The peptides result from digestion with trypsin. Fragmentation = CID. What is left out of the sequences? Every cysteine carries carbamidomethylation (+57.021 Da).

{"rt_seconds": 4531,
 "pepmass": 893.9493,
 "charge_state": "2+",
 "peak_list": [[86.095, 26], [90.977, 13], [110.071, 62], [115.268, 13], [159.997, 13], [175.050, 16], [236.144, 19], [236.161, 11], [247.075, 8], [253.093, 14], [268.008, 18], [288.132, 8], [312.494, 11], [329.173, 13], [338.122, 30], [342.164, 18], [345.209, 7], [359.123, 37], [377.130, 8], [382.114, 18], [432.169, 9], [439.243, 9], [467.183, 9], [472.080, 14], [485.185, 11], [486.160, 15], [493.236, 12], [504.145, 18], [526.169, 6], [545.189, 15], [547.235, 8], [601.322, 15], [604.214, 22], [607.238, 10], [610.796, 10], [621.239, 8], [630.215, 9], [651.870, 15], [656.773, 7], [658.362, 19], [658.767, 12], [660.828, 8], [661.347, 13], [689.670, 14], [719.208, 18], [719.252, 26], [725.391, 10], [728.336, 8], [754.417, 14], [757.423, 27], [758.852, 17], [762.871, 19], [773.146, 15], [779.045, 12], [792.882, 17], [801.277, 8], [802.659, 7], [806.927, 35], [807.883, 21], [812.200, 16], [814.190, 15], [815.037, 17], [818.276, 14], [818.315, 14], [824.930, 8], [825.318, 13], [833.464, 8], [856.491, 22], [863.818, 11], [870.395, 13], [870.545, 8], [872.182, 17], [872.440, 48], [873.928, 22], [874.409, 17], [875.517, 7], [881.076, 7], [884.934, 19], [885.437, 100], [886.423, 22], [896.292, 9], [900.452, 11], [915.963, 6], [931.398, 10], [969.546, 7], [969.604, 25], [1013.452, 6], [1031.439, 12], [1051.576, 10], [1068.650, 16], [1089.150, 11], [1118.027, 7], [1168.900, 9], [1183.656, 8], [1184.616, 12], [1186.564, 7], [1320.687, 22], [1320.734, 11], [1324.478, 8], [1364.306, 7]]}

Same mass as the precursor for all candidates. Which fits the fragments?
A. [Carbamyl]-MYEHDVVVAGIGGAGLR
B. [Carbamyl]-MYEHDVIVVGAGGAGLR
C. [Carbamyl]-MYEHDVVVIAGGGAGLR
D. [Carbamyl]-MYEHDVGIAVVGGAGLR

Candidate B. Tally of matched b and y ions: 9 for A, 14 for B, 10 for C and 9 for D.

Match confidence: good, 85%
Labelled peaks:
m/z 885.44: p-NH3 2+
m/z 110.07: imm H
m/z 806.93: y16 2+
m/z 338.12: b2
m/z 757.42: y9
m/z 86.10: imm L/I
m/z 719.25: b5
m/z 856.49: y10
m/z 604.21: b4
m/z 658.36: y8
m/z 884.93: p-H2O 2+
m/z 1068.65: y12
m/z 651.87: y14-H2O 2+
m/z 818.32: b6
m/z 1320.73: y14
m/z 931.40: b7
m/z 725.39: y15 2+
m/z 1183.66: y13
m/z 1186.56: b10